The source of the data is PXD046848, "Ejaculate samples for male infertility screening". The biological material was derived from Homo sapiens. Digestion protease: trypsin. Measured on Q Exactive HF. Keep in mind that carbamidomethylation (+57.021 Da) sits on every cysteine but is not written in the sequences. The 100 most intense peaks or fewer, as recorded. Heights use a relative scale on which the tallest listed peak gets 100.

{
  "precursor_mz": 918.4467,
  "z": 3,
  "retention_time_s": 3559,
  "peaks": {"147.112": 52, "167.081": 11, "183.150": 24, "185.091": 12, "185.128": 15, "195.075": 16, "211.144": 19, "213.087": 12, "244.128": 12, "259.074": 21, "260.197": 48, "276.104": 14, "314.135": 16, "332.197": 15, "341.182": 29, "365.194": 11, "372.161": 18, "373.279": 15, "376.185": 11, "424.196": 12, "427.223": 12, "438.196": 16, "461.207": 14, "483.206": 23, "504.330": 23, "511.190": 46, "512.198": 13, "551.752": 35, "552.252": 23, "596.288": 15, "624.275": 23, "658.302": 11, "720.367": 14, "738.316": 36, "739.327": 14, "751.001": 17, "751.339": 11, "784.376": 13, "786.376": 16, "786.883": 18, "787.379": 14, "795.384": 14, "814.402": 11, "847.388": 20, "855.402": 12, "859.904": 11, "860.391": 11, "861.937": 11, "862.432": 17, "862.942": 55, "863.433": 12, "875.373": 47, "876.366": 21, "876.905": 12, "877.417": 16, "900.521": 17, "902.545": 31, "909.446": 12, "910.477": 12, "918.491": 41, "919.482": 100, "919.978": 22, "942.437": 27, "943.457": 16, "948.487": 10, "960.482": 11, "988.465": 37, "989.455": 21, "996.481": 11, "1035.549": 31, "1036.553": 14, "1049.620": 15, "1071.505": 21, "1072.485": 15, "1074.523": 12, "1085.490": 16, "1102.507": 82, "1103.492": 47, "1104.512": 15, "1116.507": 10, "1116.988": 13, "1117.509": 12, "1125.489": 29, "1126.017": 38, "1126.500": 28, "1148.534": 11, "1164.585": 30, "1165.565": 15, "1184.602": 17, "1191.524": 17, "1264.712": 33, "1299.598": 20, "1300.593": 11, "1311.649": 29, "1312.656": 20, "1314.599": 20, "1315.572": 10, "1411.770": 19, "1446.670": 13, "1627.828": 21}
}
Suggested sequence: [Gln->pyro-Glu]-QFDHLNHLNPDKFESTDLDMLIK
Estimated confidence: very high
Mods: cyclisation to pyroglutamate on the N-terminus; Calculated mass: 2752.3167 Da; Precursor mass error: +0.6 ppm; Intensity explained: 41%; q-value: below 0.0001; Protein: Nucleobindin-2 (NUCB2, P80303); Taxon: Homo sapiens; Residues the ladder does not order: Q1-H4, P10-D11, T16-D19
Marked peaks: y1 = 147.112; y2 = 260.197; internal PDK = 341.182; internal HLN = 365.194; y3 = 373.279; b7++ = 438.196; y4 = 504.330; b4 = 511.190; b4 iso1 = 512.198; b9++ = 551.752; b9++ iso1 = 552.252; b5 = 624.275; y12++ = 720.367; b6 = 738.316; b13-H2O++ = 786.376; b13-H2O++ iso1 = 786.883; b13-H2O++ iso2 = 787.379; b13++ = 795.384; a7 = 847.388; b14++ = 859.904; b7 = 875.373; y8 = 948.487; b8 = 988.465; y9 = 1035.549; y9 iso1 = 1036.553; b9-NH3 = 1085.490; b9 = 1102.507; b19-H2O++ = 1116.507; b19-NH3++ = 1116.988; b19++ = 1125.489; y10 = 1164.585; y11 = 1311.649; y11 iso1 = 1312.656; b11 = 1314.599